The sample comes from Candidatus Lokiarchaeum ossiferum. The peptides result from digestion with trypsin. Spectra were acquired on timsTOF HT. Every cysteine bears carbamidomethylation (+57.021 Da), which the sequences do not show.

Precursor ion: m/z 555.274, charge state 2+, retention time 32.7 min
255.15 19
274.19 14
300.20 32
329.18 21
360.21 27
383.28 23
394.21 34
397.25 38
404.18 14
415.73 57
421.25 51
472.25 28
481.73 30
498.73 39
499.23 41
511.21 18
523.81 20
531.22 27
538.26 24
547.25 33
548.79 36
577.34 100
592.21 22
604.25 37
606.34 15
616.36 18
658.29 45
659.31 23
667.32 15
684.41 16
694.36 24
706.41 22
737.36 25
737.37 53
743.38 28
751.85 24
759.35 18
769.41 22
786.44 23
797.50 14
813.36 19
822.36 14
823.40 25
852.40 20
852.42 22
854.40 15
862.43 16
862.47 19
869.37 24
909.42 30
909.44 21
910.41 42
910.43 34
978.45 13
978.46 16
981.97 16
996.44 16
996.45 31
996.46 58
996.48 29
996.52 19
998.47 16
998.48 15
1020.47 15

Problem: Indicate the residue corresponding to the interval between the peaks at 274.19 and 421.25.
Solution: gap=147.06; residue=phenylalanine (F); residue mass=147.07

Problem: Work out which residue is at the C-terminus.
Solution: Arginine (R)

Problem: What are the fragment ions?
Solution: 274.19 y2 | 421.25 y3 | 498.73 y9 2+ | 499.23 y9 2+ isotope | 577.34 y5 | 737.37 y6 | 852.40 y7 | 909.42 y8 | 978.45 y9-H2O | 996.46 y9

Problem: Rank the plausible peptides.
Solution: LSGDCGVFVR
Certainty: 99%

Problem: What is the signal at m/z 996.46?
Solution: The signal at m/z 996.46 corresponds to y9, namely the last 9 residues (SGDCGVFVR), charge 1+.

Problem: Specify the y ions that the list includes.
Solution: y2, y3, y5, y6, y7, y8 and y9.

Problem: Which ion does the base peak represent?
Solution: At m/z 577.34: y5, corresponding to the last 5 residues (GVFVR), charge 1+.